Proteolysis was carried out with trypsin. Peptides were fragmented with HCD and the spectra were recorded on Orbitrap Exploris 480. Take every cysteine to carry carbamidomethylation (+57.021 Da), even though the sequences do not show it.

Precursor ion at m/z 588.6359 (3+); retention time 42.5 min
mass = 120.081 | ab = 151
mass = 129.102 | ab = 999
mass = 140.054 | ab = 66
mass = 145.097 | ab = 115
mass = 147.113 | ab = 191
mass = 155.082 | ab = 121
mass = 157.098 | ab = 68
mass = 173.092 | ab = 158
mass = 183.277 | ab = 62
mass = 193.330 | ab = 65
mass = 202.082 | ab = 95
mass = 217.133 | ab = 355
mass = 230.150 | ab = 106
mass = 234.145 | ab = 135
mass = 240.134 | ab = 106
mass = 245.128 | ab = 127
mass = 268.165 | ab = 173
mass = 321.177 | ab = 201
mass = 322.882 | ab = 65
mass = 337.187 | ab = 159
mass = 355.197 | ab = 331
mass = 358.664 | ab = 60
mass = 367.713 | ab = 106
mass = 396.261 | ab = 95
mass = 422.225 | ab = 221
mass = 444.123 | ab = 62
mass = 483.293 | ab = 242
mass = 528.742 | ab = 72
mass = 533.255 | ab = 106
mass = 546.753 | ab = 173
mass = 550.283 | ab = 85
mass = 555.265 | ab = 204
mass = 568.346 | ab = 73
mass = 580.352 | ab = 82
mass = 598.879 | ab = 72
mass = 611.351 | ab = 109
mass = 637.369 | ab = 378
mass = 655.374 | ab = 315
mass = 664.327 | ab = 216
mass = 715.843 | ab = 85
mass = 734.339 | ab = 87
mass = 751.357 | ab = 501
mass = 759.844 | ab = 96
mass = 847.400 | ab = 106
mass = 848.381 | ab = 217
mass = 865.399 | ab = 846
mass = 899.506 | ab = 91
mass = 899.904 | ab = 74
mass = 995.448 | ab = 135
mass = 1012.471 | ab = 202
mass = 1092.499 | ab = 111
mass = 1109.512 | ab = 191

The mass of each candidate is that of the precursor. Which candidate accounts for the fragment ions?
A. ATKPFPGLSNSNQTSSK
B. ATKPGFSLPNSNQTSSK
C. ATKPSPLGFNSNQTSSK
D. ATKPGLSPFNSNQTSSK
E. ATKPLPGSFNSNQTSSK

Best fit: D
Matched b and y ions by option: 11 for A, 10 for B, 11 for C, 14 for D and 11 for E.

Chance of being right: 99%
Annotation:
mz,ion
120.081,immonium F
129.102,y1-H2O
145.097,a2
147.113,y1
155.082,b2-H2O
173.092,b2
202.082,int. NS
217.133,int. PF-CO
230.150,int. TK
234.145,y2
245.128,int. PF
268.165,int. PGL
321.177,y3
355.197,int. PGLS
367.713,b8-H2O²⁺
396.261,int. KPGL
422.225,y4
533.255,y5-NH3
546.753,y10-NH3²⁺
550.283,y5
555.265,y10²⁺
568.346,b6
637.369,b7-H2O
655.374,b7
664.327,y6
734.339,y7-NH3
751.357,y7
848.381,y8-NH3
865.399,y8
899.506,b9
995.448,y9-NH3
1012.471,y9
1092.499,y10-NH3